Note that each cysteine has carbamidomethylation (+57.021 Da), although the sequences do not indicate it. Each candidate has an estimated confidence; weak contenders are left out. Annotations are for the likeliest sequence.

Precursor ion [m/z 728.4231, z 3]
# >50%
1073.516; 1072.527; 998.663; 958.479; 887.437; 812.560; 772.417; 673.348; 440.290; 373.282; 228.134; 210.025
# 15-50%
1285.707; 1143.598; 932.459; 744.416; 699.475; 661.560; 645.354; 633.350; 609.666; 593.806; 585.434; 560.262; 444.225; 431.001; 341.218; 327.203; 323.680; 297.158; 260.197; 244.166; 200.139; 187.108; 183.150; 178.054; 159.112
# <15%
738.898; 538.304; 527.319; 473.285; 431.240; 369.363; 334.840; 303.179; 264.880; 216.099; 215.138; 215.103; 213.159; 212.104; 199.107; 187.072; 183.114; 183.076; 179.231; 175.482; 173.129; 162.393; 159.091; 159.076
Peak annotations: {"260.197": "y2+ +IK", "373.282": "y3+ +I", "585.434": "y5+ +LV", "699.475": "y6+ +N", "812.560": "y7+ +L", "998.663": "y9+ +SV", "187.108": "b2+ +SV", "560.262": "b5+ +RGC", "673.348": "b6+ +I", "772.417": "b7+ +V", "887.437": "b8+ +D", "444.225": "b8++", "958.479": "b9+ +A", "1072.527": "b10+ +N", "159.112": "a2+", "645.354": "a6+", "744.416": "a7+", "159.076": "internal DA-CO", "187.072": "internal DA", "200.139": "internal NL-CO", "213.159": "internal IV", "215.103": "internal VD", "228.134": "internal NL", "327.203": "internal VLN", "341.218": "internal LNL", "440.290": "internal VLNL"}
Rank 1: SVRGCIVDANLSVLNLVIIK, probability 99%
Modifications: only the fixed ones
Calculated monoisotopic mass: 2182.2508 Da
Explained intensity: 60%
Bond coverage: 13 of 19
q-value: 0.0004
Precursor neutral mass: 2182.247 Da

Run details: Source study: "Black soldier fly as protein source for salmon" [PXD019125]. Sample from Salmo salar. The study tested how diets with graded levels of black soldier fly larvae meal or paste, replacing part of the protein of a fishmeal and plant protein control diet, affect gut health, immune response and the skin mucus proteome of pre-smolt Atlantic salmon. Seven diets (two controls, three larvae meal levels, two larvae paste levels) were fed to triplicate tanks for seven weeks, and skin mucus from three fish per diet was analysed by label-free proteomics. Skin mucus soluble protein (20 µg in PBS, pH 8 with ammonium bicarbonate) digested with trypsin overnight; nanoLC (Ultimate 3000) coupled to Q Exactive LC-MS/MS; MaxQuant label-free (MaxLFQ) quantification against salmon proteome. Sample details: material: skin mucus; time: 7 weeks of feeding. Proteins were subjected to digestion with trypsin. Spectra from Q Exactive, fragmentation method HCD.